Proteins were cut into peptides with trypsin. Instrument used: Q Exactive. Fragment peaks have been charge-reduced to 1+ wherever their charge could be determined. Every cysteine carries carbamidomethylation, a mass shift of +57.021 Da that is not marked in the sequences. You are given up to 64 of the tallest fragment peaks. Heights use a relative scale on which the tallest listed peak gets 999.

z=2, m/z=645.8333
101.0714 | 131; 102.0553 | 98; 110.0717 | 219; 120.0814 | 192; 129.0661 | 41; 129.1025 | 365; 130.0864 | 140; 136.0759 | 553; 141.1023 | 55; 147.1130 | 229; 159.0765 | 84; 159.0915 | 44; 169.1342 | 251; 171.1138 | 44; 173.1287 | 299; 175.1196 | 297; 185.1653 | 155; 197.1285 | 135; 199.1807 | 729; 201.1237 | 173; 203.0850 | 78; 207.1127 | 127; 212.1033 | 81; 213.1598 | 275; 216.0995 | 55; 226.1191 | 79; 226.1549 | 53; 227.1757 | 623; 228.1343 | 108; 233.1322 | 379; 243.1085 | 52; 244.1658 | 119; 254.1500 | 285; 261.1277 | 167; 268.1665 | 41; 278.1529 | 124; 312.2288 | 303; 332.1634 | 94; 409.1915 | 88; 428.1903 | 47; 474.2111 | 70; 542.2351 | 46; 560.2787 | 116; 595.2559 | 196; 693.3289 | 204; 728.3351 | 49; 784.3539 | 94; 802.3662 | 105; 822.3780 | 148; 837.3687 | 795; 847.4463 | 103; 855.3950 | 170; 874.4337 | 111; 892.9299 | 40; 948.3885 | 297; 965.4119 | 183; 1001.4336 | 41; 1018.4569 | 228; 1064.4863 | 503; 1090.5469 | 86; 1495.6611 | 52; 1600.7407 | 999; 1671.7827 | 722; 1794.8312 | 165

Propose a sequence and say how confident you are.
LLVQNQGEMMK
Reliability: secure, 99%
Other possibilities: none in contention

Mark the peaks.
837.3687 = y7 | 199.1807 = a2 | 227.1757 = b2 | 1064.4863 = y9 | 129.1025 = y1-H2O | 948.3885 = y8-NH3 | 147.1130 = y1 | 595.2559 = y5 | 965.4119 = y8 | 261.1277 = y2-NH3 | 130.0864 = y1-NH3 | 101.0714 = immonium Q | 278.1529 = y2 | 102.0553 = immonium E | 409.1915 = y3 | 474.2111 = y8-H2O^2 | 428.1903 = int. QNQG

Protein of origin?
ADP/ATP translocase (Tb10.61.1810, Q388C4), residues 40 to 50.